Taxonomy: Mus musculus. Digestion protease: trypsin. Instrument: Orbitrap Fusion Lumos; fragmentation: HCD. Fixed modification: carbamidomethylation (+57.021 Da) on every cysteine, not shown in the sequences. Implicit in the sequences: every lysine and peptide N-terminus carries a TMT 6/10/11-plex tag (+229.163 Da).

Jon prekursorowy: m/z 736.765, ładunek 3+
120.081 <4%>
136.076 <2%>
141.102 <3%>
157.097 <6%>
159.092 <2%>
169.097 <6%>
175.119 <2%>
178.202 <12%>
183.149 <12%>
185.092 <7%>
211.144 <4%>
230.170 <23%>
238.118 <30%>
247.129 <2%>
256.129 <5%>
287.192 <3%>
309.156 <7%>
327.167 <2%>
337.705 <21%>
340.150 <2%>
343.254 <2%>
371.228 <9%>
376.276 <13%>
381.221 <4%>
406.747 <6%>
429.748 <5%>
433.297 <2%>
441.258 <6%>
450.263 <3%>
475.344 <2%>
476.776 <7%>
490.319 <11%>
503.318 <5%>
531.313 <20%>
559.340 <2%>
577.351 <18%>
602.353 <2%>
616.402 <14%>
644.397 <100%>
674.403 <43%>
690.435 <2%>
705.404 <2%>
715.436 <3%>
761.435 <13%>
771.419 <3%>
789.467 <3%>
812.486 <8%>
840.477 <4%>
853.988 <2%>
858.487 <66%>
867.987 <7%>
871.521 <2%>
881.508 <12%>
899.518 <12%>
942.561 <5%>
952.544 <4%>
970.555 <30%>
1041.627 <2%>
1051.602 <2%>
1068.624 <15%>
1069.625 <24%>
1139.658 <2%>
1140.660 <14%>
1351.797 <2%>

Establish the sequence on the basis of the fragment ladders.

A precursor at m/z 736.765 with charge 3+ means a neutral mass of 2207.273 Da.

y series, C-terminal residue first, counted from water plus a proton (19.018):
y1 376.276: +357.258 = K(+229.16)
y2 490.319: +114.043 = N
y3 577.351: +87.032 = S
y4 674.403: +97.052 = P
y5 761.435: +87.032 = S
y6 858.487: +97.052 = P
y8 1068.624: +210.137 = a gap that may be L/I + P (this step gives no order)
y9 1139.658: +71.034 = A
From the final y ion to the full peptide (MH+): 1068.62 = a stretch of undetermined residues

b fragments, read from the N-terminus, starting with one proton (1.007):
b1 287.192: +286.185 = G with the terminal +229.16
b3 531.313: +244.121 = a gap that may be F + P, or L/I + M (this step gives no order)
b4 644.397: +113.084 = L/I
b6 812.486: +168.089 = a gap that may be A + P (this step gives no order)
b7 899.518: +87.032 = S
b8 970.555: +71.037 = A
b9 1069.625: +99.070 = V
b10 1140.660: +71.035 = A

Putting the steps together: G<244.121>L<168.089>SAVA<210.137>PSPSNK. This is not a full sequence. L is written for L/I.

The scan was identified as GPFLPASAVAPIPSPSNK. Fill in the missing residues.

- PF: calculated 244.121, observed 244.121
- PA: calculated 168.090, observed 168.089
- PI: calculated 210.137, observed 210.137
Total: 2207.272 Da calculated, 2207.273 Da from the precursor.

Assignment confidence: 99%
Peak annotations:
imm. F 120.08
int. PA-CO 141.10
int. PS-CO 157.10
int. PA 169.10
int. LP-CO 183.15
int. PS 185.09
int. LP 211.14
whole tag 230.17
int. PAS-H2O 238.12
int. PAS 256.13
b1 287.19
int. PASA 327.17
y4(2+) 337.71
y1 376.28
y5(2+) 381.22
y6(2+) 429.75
y2 490.32
a3 503.32
b3 531.31
y3-H2O 559.34
y3 577.35
a4 616.40
b4 644.40
y4 674.40
y5 761.44
b6 812.49
y6-H2O 840.48
y6 858.49
a7 871.52
b7-H2O 881.51
b7 899.52
a8 942.56
b8-H2O 952.54
b8 970.56
a9 1041.63
y8 1068.62
b9 1069.63
y9 1139.66
b10 1140.66